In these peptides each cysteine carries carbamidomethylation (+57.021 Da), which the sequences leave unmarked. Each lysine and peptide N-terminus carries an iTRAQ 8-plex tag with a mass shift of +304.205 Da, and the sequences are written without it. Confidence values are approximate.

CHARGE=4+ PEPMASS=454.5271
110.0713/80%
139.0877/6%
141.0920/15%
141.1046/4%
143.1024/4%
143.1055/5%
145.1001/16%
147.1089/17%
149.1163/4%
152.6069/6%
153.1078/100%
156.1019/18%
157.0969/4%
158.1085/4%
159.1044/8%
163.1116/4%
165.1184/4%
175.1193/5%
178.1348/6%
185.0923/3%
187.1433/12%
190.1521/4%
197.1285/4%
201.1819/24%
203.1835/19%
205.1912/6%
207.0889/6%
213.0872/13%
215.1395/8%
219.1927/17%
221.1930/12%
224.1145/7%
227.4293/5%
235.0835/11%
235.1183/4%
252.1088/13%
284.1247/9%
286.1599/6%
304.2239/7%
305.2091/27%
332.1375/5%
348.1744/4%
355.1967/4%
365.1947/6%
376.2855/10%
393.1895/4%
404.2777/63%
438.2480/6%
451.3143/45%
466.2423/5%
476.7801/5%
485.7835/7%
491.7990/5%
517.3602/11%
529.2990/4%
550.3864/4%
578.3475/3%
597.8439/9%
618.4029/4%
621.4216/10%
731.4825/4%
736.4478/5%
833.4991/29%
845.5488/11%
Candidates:
* VLTLNHPDAVK, 0.99
Elemental formula: C68[13C]14H139N21[15N]2O22
Matched intensity: 43%
Organism: Capra hircus
Explained peaks: immonium H = 110.0713, PDA internal = 284.1247, cleaved tag = 305.2091, a1 = 376.2855, b1 = 404.2777, y1 = 451.3143, y6-H2O^2+ = 476.7801, y6^2+ = 485.7835, b6^2+ = 491.7990, b2 = 517.3602, y2 = 550.3864, b8^2+ = 597.8439, b3 = 618.4029, y3 = 621.4216, b4 = 731.4825, y4 = 736.4478, y5 = 833.4991, b5 = 845.5488

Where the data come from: Source organism: Capra hircus. Sample conditions: strain: Anhui white goat; material: ovary; itraq mix: prepubertal and pubertal ovaries. The proteins had been digested by trypsin. MS used: Q Exactive HF.